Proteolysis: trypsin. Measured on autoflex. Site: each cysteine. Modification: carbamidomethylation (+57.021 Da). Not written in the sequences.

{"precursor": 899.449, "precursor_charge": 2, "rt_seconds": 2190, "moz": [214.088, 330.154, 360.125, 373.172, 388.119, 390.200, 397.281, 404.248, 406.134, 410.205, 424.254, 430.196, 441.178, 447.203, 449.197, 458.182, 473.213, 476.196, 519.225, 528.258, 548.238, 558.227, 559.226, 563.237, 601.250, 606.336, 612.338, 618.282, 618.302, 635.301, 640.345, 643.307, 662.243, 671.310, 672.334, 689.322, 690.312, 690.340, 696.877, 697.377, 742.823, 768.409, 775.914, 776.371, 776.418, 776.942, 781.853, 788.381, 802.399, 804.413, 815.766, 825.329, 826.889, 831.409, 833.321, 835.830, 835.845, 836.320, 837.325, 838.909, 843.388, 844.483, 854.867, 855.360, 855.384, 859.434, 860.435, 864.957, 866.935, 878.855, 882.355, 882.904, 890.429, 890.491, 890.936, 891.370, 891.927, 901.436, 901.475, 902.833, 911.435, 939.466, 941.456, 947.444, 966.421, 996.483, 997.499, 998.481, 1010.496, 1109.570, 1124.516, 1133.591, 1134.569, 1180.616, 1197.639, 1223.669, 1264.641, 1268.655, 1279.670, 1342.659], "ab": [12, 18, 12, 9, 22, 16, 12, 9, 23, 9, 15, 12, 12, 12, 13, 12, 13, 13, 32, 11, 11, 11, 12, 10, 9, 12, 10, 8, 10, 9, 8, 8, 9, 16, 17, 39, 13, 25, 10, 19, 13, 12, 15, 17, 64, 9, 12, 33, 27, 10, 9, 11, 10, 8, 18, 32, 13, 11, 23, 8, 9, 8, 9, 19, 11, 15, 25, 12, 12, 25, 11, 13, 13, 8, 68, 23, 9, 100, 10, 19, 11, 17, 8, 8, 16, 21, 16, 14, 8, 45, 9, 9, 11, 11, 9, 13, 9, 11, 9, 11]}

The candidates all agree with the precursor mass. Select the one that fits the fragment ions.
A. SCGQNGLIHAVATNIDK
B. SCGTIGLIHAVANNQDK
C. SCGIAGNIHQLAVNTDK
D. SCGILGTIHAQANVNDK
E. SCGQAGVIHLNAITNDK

Answer: B (SCGTIGLIHAVANNQDK). b and y ions matched to peaks: 1 for A, 17 for B, 1 for C, 9 for D and 1 for E.

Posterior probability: 99%
Interpreted peaks:
ion	m/z
y3-NH3+	373.17
b4-H2O+	388.12
y3+	390.20
int IGLI	397.28
b4+	406.13
b5+	519.23
b6-H2O+	558.23
y5-NH3+	601.25
y5+	618.28
y12++	640.35
b7-H2O+	671.31
b7+	689.32
y13++	696.88
y15++	775.91
y7+	788.38
b8+	802.40
y8+	859.43
precursor-H2O++	890.43
precursor-NH3++	890.94
b9+	939.47
y9+	996.48
b10+	1010.50
b11+	1109.57
b12+	1180.62
y12+	1279.67